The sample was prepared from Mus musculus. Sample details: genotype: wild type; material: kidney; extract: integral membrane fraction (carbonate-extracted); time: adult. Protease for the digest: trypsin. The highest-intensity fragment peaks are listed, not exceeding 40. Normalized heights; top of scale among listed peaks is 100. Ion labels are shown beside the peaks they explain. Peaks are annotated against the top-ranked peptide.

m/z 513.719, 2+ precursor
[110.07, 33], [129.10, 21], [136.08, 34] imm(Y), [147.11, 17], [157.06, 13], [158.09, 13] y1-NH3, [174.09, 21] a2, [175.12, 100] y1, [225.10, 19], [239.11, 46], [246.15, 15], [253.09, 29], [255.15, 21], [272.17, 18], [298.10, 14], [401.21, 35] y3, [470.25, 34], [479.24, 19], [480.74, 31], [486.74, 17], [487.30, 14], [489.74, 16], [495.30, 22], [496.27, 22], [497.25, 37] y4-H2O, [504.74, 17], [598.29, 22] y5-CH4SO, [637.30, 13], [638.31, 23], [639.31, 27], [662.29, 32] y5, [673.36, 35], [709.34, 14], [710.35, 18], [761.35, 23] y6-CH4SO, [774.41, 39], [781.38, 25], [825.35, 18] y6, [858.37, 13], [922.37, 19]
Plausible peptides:
1. NSYM[Oxidation]NPER (99%)
Bond coverage: 4 of 7; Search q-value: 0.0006; Precursor neutral mass: 1025.423 Da; Order taken from the database: N1-S2, M4-N5, P6-E7